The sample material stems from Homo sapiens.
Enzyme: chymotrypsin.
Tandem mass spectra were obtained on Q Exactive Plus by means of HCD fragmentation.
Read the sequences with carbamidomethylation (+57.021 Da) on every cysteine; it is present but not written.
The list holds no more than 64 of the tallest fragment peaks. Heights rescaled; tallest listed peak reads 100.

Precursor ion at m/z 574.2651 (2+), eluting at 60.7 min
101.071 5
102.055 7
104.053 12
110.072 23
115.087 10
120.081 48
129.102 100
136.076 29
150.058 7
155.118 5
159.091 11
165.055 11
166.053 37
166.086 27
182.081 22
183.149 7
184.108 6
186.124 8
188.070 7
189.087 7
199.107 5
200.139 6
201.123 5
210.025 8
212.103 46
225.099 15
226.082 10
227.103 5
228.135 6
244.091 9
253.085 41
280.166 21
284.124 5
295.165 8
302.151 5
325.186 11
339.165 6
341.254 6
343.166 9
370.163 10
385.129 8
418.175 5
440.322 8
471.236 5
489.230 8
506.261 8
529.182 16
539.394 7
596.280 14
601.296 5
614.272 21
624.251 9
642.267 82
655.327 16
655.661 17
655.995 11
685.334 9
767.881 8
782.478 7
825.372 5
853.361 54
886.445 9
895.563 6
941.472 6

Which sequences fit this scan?
SHCSGLPNIY
Certainty: 99%
Could also be: none close

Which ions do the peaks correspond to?
110.072 (imm(H)), 136.076 (imm(Y)), 182.081 (y1), 225.099 (b2), 295.165 (y2), 325.186 (LPN internal), 370.163 (b7^2), 385.129 (b3), 418.175 (b8-H2O^2), 489.230 (y4-NH3), 506.261 (y4), 529.182 (b5), 614.272 (a6), 624.251 (b6-H2O), 642.267 (b6), 825.372 (a8), 853.361 (b8)

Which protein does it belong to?
Peroxisomal acyl-coenzyme A oxidase 1 (ACOX1, Q15067), residues 402 to 411.

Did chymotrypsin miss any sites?
Zero missed sites.

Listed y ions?
y1, y2 and y4.

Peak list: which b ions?
b2, b3, b5, b6, b7 and b8.